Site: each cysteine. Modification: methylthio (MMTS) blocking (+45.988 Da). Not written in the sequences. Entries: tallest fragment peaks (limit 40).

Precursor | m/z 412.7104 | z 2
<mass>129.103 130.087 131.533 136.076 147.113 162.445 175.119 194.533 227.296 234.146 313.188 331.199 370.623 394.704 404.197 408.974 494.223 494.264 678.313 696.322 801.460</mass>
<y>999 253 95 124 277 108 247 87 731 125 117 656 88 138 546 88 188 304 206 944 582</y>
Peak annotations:
- 147.113: y1 +K
- 234.146: y2 +S
- 331.199: y3 +P
- 494.264: y4 +Y
- 696.322: y6 +SD
- 494.223: b4
- 678.313: b6 +PS
- 129.103: y1-H2O
- 130.087: y1-NH3
- 313.188: y3-H2O
- 404.197: prec-NH3++
- 136.076: imm(Y)
Best hit: KSDYPSK
Confidence in the match: very high
Modified residues: none; Mass error: -1.6 ppm; Share of listed intensity explained: 69%; Cleavages seen: 5 of 6; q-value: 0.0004; Order not shown by the fragments: S2-D3

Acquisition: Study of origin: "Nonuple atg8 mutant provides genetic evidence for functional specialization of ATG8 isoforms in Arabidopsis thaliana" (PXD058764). The specimen is from Arabidopsis thaliana. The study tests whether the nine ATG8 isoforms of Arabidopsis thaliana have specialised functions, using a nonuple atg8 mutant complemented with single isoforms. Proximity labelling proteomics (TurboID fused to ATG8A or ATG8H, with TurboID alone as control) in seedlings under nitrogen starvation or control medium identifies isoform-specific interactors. Conditions of this sample: strain: Col-0; material: seedlings, 7-day-old; extract: streptavidin pull-down of biotinylated proteins, on-bead trypsin digest. The protease used was trypsin. Instrument: Orbitrap Exploris 480 (fragmentation by HCD).